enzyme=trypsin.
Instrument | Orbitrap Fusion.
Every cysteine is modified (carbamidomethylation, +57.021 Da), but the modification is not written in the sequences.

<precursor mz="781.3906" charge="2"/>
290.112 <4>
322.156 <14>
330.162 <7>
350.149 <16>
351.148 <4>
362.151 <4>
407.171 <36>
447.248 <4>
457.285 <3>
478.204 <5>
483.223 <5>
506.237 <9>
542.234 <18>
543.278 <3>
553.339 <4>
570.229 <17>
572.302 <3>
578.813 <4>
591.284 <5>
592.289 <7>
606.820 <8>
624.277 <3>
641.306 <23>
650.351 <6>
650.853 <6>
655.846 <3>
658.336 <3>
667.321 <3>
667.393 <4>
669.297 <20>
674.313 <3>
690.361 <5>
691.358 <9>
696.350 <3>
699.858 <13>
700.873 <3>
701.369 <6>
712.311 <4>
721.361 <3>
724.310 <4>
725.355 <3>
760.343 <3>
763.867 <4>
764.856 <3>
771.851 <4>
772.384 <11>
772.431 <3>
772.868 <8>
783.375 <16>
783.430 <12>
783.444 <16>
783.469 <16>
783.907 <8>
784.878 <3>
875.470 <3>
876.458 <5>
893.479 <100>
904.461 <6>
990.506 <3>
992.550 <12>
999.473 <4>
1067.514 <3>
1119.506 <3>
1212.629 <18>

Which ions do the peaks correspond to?
322.156 -> a_2, 350.149 -> b_2, 407.171 -> b_3, 447.248 -> y_8(2+), 478.204 -> PENH internal, 506.237 -> WGYV internal, 542.234 -> a_4, 553.339 -> y_5, 570.229 -> b_4, 591.284 -> PENHI internal, 606.820 -> y_11(2+), 641.306 -> a_5, 650.351 -> y_6-NH3, 667.393 -> y_6, 669.297 -> b_5, 691.358 -> y_12-NH3(2+), 699.858 -> y_12(2+), 772.384 -> parent-H2O(2+), 772.868 -> parent-NH3(2+), 875.470 -> y_8-H2O, 876.458 -> y_8-NH3, 893.479 -> y_8, 992.550 -> y_9, 1212.629 -> y_11

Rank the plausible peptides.
YWGYVPENHIVGK (high, 99%)

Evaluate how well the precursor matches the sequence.
Using the theoretical m/z of 781.3935, one obtains an error of -3.8 ppm.

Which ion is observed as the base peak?
The annotation at m/z 893.479 is y_8, which stands for the last 8 residues (PENHIVGK), charge 1+.

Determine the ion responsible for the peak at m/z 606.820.
The ion at m/z 606.820 is y_11(2+), corresponding to the last 11 residues (GYVPENHIVGK), charge 2+.